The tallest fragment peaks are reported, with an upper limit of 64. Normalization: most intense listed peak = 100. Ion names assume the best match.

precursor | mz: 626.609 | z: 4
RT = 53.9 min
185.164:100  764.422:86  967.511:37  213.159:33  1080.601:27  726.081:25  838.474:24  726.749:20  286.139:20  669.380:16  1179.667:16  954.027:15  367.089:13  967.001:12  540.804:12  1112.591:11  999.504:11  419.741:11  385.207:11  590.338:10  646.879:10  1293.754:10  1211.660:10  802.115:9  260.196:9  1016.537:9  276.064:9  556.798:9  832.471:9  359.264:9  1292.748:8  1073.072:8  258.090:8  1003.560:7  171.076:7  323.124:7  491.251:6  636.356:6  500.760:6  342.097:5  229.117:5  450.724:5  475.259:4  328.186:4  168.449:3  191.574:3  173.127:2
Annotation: y2+ = 260.20 | y3+ = 359.26 | y7+ = 838.47 | y7++ = 419.74 | y8+ = 967.51 | y9+ = 1080.60 | y9++ = 540.80 | y10+ = 1179.67 | y10++ = 590.34 | y11+ = 1292.75 | y11++ = 646.88 | y15++ = 832.47 | y17++ = 954.03 | y17+++ = 636.36 | y18++ = 1003.56 | y18+++ = 669.38 | y20+++ = 726.08 | y21+++ = 764.42 | y22+++ = 802.12 | b2+ = 213.16 | b3+ = 328.19 | b4+ = 385.21 | b11+ = 1112.59 | b11++ = 556.80 | b12+ = 1211.66 | b20++ = 1073.07 | y8-H2O++ = 475.26 | a2+ = 185.16 | internal-IN[Deamidated] = 229.12 | internal-IN[Deamidated]G = 286.14 | y11+ isotope = 1293.75
Suggested sequence: VIN[Deamidated]GLVDKGNTVIVIEHNLDVIK
Chance of being right: 98%
Mods: deamidation on N3
Theoretical neutral mass: 2502.4057 Da
Matched intensity: 82%
Cleavages seen: 15 of 22
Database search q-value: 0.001

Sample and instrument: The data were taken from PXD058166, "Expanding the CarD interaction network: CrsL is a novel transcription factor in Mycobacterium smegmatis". Sample species: Mycolicibacterium smegmatis. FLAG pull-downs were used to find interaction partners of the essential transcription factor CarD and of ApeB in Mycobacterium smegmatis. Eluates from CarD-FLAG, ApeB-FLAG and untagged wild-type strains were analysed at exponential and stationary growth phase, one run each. Recorded for this sample: material: cells; genotype: CarD-FLAG; treatment: anhydrotetracycline induction; dose: 1 ng/mL anhydrotetracycline; time: exponential phase (6 h); medium: Middlebrook 7H9 with 0.2% glycerol and 0.05% Tween 80; extract: anti-FLAG immunoprecipitation eluate. The protein sample was treated with trypsin for digestion. Fragment spectra were generated by HCD and measured on Orbitrap Fusion Lumos.